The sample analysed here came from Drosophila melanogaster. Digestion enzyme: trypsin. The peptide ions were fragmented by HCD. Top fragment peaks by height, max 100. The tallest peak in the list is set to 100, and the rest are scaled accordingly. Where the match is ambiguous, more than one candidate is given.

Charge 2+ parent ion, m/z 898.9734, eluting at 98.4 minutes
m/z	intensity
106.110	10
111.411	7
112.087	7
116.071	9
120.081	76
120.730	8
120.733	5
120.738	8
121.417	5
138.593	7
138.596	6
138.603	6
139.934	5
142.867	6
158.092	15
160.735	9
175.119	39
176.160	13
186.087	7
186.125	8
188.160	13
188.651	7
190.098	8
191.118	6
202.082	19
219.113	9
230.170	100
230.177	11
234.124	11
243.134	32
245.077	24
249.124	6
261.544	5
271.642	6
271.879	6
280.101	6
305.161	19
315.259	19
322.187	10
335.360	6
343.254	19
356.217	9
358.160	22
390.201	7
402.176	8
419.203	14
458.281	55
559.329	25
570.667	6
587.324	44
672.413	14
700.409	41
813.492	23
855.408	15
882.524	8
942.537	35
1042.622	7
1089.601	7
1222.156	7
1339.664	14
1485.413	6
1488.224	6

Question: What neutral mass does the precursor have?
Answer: 1795.932 Da, calculated as (m/z − 1.00728) × 2.

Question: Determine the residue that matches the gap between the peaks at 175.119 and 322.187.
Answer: The separation is 147.068, consistent with phenylalanine (F) at residue mass 147.068.

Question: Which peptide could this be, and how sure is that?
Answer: [TMT6plex]-LDEILEFANSNFR [almost certain]

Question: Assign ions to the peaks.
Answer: 112.087 R-NH3 immonium | 120.081 F immonium | 158.092 y1-NH3 | 175.119 y1 | 186.087 internal AN | 191.118 internal FA-CO | 202.082 internal NS | 219.113 internal FA | 230.170 intact tag | 243.134 internal EI | 245.077 internal DE | 305.161 y2-NH3 | 315.259 a1 | 322.187 y2 | 343.254 b1 | 356.217 internal EIL | 358.160 internal DEI | 390.201 internal LEF | 419.203 y3-NH3 | 458.281 b2 | 559.329 a3 | 587.324 b3 | 672.413 a4 | 700.409 b4 | 813.492 b5 | 855.408 y7 | 942.537 b6 | 1089.601 b7 | 1339.664 y11